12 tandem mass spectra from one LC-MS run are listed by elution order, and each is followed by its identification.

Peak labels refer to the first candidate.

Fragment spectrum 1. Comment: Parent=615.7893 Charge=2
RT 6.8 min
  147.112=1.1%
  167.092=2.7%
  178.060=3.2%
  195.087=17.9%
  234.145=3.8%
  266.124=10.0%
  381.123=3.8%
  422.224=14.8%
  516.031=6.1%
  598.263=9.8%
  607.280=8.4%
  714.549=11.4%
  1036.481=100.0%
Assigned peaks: 1036.48 is y10 | 195.09 is b2 | 422.22 is y4 | 266.12 is b3 | 607.28 is precursor-NH3++ | 234.15 is y2 | 167.09 is a2 | 147.11 is y1
Top hit: GHAQENTATSSK
Match confidence: very likely

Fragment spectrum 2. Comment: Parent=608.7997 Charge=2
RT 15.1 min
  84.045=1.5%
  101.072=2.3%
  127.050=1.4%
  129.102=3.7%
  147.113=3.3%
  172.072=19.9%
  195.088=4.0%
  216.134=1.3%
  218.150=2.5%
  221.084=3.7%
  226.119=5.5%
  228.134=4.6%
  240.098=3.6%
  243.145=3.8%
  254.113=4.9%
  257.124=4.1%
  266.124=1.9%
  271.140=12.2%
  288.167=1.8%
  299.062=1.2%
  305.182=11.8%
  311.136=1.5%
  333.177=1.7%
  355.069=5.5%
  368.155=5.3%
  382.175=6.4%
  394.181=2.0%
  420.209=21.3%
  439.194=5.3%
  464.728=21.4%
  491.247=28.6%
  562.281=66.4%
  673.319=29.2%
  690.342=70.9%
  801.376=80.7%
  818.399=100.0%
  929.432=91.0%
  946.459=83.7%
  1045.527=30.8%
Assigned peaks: 818.40 is y8 | 929.43 is y9-NH3 | 946.46 is y9 | 801.38 is y8-NH3 | 690.34 is y7 | 562.28 is y6 | 1045.53 is y10 | 673.32 is y7-NH3 | 491.25 is y5 | 464.73 is y9-H2O++ | 420.21 is y4 | 172.07 is b2 | 271.14 is b3 | 305.18 is y3 | 382.18 is b4-NH3 | 254.11 is b3-NH3 | 228.13 is internal-VQ | 257.12 is internal-QQ | 243.15 is a3 | 129.10 is y1-H2O | 147.11 is y1 | 218.15 is y2 | 101.07 is imm Q | 84.05 is imm Q-NH3
Top hit: GNVQQQAADSAK
Match confidence: near certain

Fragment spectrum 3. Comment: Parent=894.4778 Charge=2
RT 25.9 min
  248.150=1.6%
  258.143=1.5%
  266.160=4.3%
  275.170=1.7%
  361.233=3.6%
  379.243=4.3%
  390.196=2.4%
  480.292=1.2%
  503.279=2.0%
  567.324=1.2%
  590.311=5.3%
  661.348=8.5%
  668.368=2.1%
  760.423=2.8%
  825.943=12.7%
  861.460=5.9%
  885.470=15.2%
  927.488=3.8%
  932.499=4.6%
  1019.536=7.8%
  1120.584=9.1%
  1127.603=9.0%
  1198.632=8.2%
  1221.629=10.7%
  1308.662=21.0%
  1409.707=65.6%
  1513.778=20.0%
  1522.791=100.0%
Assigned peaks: 1522.79 is y15 | 1409.71 is y14 | 1308.66 is y13 | 1513.78 is b15 | 885.47 is precursor-H2O++ | 825.94 is y16++ | 1221.63 is y12 | 1120.58 is y11 | 1127.60 is b11 | 661.35 is y6 | 1198.63 is b12 | 1019.54 is y10 | 861.46 is y8 | 590.31 is y5 | 932.50 is y9 | 379.24 is b3 | 266.16 is b2 | 927.49 is b9 | 361.23 is b3-H2O | 760.42 is y7 | 390.20 is y3 | 668.37 is b6 | 503.28 is y4 | 275.17 is y2 | 248.15 is b2-H2O | 258.14 is y2-NH3 | 567.32 is b5 | 480.29 is b4
Top hit: HKITSTTSATVASLDQK
Match confidence: near certain

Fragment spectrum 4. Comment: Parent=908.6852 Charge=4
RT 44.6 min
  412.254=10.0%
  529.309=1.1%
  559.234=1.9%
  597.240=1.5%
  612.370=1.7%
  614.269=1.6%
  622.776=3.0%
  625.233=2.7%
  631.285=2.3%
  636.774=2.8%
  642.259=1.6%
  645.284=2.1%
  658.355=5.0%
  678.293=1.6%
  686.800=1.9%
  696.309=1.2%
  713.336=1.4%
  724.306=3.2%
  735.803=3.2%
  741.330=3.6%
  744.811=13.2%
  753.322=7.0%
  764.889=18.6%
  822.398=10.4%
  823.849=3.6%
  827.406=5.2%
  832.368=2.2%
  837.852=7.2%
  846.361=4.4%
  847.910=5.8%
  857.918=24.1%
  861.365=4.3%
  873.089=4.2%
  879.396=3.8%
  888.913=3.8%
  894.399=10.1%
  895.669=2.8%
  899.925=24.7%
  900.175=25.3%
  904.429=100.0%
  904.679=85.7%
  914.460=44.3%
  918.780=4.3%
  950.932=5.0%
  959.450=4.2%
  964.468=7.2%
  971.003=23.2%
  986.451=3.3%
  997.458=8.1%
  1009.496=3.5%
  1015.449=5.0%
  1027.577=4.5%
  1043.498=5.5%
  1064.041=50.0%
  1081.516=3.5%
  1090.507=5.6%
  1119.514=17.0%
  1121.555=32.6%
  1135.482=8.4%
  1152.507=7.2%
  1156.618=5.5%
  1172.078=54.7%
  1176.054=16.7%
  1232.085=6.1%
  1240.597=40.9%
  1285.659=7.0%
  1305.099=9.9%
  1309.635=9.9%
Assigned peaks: 904.43 is precursor-NH3++++ | 904.68 is precursor-NH3++++ 13C | 1172.08 is y21++ | 1064.04 is y19++ | 914.46 is y17++ | 1240.60 is y22++ | 1121.56 is y20++ | 857.92 is y16++ | 971.00 is y18++ | 764.89 is y14++ | 744.81 is b12-NH3++ | 822.40 is y15++ | 894.40 is b14-NH3++ | 1135.48 is b9-NH3 | 1152.51 is b9 | 837.85 is b13-NH3++ | 964.47 is y25+++ | 753.32 is b12++ | 1232.09 is y22-NH3++ | 847.91 is y29++++ | 827.41 is y22+++ | 658.36 is y6 | 950.93 is b15-NH3++ | 1015.45 is b8 | 846.36 is b13++ | 918.78 is y24+++ | 861.37 is b7-NH3 | 959.45 is b15++ | 873.09 is y23+++ | 741.33 is b6 | 1009.50 is y9-NH3 | 986.45 is b16-NH3++ | 724.31 is b6-NH3 | 636.77 is b10-NH3++ | 625.23 is b5-NH3 | 645.28 is b10++ | 686.80 is b11-H2O++ | 614.27 is a5 | 642.26 is b5 | 713.34 is a6 | 529.31 is y5
Top hit: QDFNHVHHHHTDWIIADSTSNIRPDELSGPR
Match confidence: near certain

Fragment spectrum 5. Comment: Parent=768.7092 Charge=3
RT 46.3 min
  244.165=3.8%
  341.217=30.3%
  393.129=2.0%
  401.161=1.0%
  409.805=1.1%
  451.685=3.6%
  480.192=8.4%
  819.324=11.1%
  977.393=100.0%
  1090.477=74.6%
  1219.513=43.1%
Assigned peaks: 977.39 is b9 | 1090.48 is b10 | 1219.51 is b11 | 341.22 is y3 | 819.32 is b7 | 480.19 is b9-H2O++ | 244.17 is y2 | 451.69 is b8-H2O++ | 401.16 is b7-H2O++
Top hit: (-17.03)-QEHPESQTGIEESTNLSLPPK
Match confidence: very likely

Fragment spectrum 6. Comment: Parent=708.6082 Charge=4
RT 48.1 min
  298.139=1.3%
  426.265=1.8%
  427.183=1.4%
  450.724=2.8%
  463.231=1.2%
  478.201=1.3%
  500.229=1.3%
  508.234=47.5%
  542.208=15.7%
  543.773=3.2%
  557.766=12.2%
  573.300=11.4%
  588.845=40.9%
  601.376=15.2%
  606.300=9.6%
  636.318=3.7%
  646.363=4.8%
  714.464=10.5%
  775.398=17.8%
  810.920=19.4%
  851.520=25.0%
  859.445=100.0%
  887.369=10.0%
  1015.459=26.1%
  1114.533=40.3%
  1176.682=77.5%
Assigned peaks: 859.45 is y15++ | 1176.68 is y10 | 508.23 is b8++ | 588.85 is y10++ | 1114.53 is b9 | 1015.46 is b8 | 851.52 is y7 | 810.92 is y14++ | 775.40 is y13++ | 542.21 is internal-PAEED | 601.38 is y5 | 557.77 is b9++ | 573.30 is y15+++ | 714.46 is y6 | 606.30 is b5 | 646.36 is y11++ | 450.72 is b7++ | 426.27 is y7++ | 427.18 is internal-PAEE | 298.14 is internal-PAE | 478.20 is internal-PQDH | 463.23 is internal-PEVH
Top hit: KPQDHFFDVPAEEDPEVHLGQLKR
Match confidence: very likely

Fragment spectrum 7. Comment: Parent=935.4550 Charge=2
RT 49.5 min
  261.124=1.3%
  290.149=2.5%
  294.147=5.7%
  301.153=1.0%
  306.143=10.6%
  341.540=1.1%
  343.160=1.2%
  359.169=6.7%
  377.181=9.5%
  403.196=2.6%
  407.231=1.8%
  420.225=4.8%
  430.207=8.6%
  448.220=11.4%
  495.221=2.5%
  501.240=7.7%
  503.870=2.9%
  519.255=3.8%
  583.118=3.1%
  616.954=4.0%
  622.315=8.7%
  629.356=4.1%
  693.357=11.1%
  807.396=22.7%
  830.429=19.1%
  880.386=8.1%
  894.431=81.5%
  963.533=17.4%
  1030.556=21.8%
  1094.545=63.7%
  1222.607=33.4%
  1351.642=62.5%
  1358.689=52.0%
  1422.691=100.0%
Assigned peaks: 1422.69 is y14 | 894.43 is y9 | 1094.55 is y11 | 1351.64 is y13 | 1358.69 is y14-CH4SO | 1222.61 is y12 | 807.40 is y8 | 830.43 is y9-CH4SO | 448.22 is b5 | 693.36 is y7 | 306.14 is b3 | 377.18 is b4 | 622.32 is y6 | 430.21 is b5-H2O | 501.24 is b6-H2O | 359.17 is b4-H2O | 294.15 is y2 | 420.23 is a5 | 629.36 is y7-CH4SO | 519.26 is b6 | 290.15 is internal-AFA | 407.23 is y3 | 261.12 is internal-IM(+15.99) | 343.16 is internal-AAAE
Top hit: SAFAAAEQTVSNAGSAIM(+15.99)K
Match confidence: near certain

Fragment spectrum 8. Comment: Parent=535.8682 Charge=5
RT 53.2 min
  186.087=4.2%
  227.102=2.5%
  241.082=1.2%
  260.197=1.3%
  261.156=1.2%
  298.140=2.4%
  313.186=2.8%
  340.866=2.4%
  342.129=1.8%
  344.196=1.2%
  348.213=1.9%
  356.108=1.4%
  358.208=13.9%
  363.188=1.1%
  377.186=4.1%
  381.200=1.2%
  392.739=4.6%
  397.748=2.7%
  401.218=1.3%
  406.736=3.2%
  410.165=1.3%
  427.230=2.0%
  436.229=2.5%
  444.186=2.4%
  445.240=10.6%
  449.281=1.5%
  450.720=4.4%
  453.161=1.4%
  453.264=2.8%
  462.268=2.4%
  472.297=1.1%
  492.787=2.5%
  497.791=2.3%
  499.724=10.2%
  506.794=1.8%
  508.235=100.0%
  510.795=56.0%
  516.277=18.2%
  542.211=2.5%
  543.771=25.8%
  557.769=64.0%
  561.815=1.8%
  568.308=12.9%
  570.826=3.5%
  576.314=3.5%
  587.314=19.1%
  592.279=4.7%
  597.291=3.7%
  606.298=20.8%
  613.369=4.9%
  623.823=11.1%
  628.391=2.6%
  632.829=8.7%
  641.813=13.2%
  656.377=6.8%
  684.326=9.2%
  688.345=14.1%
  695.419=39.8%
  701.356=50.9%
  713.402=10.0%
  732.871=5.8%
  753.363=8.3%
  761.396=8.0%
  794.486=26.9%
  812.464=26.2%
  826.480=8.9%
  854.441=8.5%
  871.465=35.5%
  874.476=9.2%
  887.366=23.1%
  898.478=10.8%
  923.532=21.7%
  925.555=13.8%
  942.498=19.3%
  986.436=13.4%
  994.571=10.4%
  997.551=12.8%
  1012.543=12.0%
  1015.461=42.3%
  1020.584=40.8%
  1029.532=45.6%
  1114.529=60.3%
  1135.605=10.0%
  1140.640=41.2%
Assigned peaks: 508.24 is b8++ | 557.77 is b9++ | 1114.53 is b9 | 510.80 is y9++ | 1015.46 is b8 | 1020.58 is y9 | 695.42 is y6 | 794.49 is y7 | 923.53 is y8 | 606.30 is b5 | 688.35 is y12-H2O++ | 641.81 is b11++ | 568.31 is y10++ | 623.82 is y11-H2O++ | 499.72 is b8-NH3++ | 1135.61 is y10 | 632.83 is y11++ | 753.36 is b6 | 732.87 is y13++ | 450.72 is b7++ | 377.19 is b6++ | 597.29 is b10-H2O++ | 576.31 is internal-PEVHL | 453.26 is y8-H2O++ | 397.75 is y7++ | 227.10 is internal-PE | 542.21 is internal-PAEED | 436.23 is internal-HLGQ | 298.14 is internal-PAE | 340.87 is y9+++ | 462.27 is y8++ | 348.21 is y6++ | 342.13 is internal-EDP | 260.20 is y2
Top hit: KPQDHFFDVPAEEDPEVHLGQLK
Match confidence: near certain
Further peaks fit a co-eluting peptide: GQPSKPFVGVLSAGINAASPNK [z=4] - 186.09 is b2 | 261.16 is y2 | 358.21 is y3 | 445.24 is y4 | 516.28 is y5 | 587.31 is y6 | 701.36 is y7 | 871.47 is y9 | 898.48 is b9 | 942.50 is y10 | 997.55 is b10 | 1029.53 is y11

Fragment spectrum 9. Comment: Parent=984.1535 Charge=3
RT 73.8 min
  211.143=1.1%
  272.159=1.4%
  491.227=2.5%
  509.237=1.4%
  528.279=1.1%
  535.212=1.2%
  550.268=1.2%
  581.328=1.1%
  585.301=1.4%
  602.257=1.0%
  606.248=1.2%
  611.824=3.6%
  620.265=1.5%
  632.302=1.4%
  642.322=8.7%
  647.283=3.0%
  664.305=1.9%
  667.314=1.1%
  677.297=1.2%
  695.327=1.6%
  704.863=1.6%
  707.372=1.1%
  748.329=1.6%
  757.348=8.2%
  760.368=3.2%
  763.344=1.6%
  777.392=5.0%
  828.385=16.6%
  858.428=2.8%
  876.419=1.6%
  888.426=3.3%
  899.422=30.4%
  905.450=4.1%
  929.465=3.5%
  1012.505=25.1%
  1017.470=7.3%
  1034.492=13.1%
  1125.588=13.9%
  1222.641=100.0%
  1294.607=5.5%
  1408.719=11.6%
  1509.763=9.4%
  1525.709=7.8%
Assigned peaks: 1222.64 is y12 | 899.42 is y9 | 1012.51 is y10 | 828.39 is y8 | 1125.59 is y11 | 1034.49 is b9 | 1408.72 is y13 | 1509.76 is y14 | 642.32 is y6 | 757.35 is y7 | 1525.71 is b13-NH3 | 1017.47 is b9-NH3 | 1294.61 is b11 | 777.39 is b7 | 905.45 is b8 | 611.82 is y12++ | 888.43 is b8-NH3 | 760.37 is b7-NH3 | 647.28 is b6-NH3 | 664.31 is b6 | 704.86 is y13++ | 585.30 is y5 | 272.16 is b3 | 509.24 is internal-PYFT | 550.27 is b5 | 211.14 is internal-PL | 528.28 is y4 | 581.33 is internal-PLIAAD
Top hit: SALMFNLQEPYFTWPLIAADGGYAFK
Match confidence: near certain

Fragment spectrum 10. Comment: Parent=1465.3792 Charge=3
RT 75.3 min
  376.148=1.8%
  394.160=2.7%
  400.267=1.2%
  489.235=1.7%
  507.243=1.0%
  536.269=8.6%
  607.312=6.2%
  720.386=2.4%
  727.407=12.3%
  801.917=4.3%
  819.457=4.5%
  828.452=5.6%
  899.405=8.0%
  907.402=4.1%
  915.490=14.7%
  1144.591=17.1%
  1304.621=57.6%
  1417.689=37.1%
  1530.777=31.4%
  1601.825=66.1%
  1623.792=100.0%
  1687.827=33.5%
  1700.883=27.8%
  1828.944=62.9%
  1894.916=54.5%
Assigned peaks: 1623.79 is y28++ | 1601.83 is y14 | 1828.94 is y16 | 1304.62 is y11 | 1894.92 is y33++ | 1417.69 is y12 | 1687.83 is y29++ | 1530.78 is y13 | 1700.88 is y15 | 1144.59 is y10 | 915.49 is y8 | 727.41 is y6 | 828.45 is y7 | 907.40 is b8 | 394.16 is b3 | 376.15 is b3-H2O | 489.24 is b4-H2O | 400.27 is y3 | 507.24 is b4
Top hit: YETLVDADLQGNYNEEEVEQLIQVALLC(+57.02)TQSTPTERPK
Match confidence: very likely

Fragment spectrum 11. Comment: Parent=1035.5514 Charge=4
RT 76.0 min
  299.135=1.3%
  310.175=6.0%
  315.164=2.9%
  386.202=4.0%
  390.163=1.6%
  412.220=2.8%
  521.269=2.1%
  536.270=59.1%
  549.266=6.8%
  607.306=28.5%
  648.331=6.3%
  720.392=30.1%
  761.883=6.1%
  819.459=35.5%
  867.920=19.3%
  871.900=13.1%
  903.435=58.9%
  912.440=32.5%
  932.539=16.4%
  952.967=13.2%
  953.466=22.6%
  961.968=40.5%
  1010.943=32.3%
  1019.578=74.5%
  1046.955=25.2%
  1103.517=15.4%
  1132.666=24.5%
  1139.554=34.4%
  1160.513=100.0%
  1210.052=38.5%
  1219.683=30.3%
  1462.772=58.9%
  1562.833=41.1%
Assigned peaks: 1019.58 is y9 | 536.27 is y4 | 1462.77 is y13 | 903.44 is b17-H2O++ | 961.97 is b18++ | 819.46 is y7 | 1139.55 is b10 | 912.44 is b17++ | 1219.68 is y11 | 720.39 is y6 | 607.31 is y5 | 1132.67 is y10 | 953.47 is b18-NH3++ | 867.92 is b16-H2O++ | 932.54 is y8 | 952.97 is b18-H2O++ | 549.27 is b5 | 648.33 is b6 | 761.88 is b14++ | 310.18 is y2 | 386.20 is b4 | 315.16 is b3 | 521.27 is a5 | 390.16 is internal-PEY
Top hit: SQVAYVTFKDPQSAETAVLLSGATIVDQSISIVLAPEYK
Match confidence: very likely

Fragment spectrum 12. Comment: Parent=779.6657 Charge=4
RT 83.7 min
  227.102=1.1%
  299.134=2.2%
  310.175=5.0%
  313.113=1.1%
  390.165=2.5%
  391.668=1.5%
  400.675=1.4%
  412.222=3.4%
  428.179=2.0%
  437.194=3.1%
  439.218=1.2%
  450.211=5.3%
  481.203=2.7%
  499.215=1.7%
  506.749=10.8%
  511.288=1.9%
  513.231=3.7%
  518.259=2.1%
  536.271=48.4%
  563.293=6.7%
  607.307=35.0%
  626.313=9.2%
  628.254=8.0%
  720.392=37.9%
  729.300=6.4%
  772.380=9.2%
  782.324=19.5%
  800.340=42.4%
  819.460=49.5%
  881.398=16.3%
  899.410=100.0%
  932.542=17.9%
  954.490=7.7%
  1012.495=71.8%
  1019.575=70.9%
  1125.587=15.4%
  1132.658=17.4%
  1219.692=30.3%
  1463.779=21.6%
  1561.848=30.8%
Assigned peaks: 899.41 is b9 | 1012.50 is b10 | 1019.58 is y9 | 819.46 is y7 | 536.27 is y4 | 800.34 is b8 | 720.39 is y6 | 607.31 is y5 | 1561.85 is y14 | 1219.69 is y11 | 782.32 is b8-H2O | 932.54 is y8 | 1132.66 is y10 | 881.40 is b9-H2O | 1125.59 is b11 | 628.25 is b6 | 729.30 is b7 | 310.18 is y2 | 513.23 is internal-PQSAE | 481.20 is b5-H2O | 390.17 is internal-PEY | 518.26 is y4-H2O | 428.18 is b4 | 499.22 is b5 | 439.22 is y3 | 227.10 is internal-PE
Top hit: DPQSAETAVLLSGATIVDQSISIVLAPEYK
Match confidence: near certain

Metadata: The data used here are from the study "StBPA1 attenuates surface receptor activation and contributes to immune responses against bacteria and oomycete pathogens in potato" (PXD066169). Taxon: Solanum tuberosum. Recorded for this sample: material: recombinant protein (GST-StBPA) in vitro kinase reaction; treatment: MBP-StBAK1 kinase domain. Enzyme: trypsin. Note that the instrument was Q Exactive.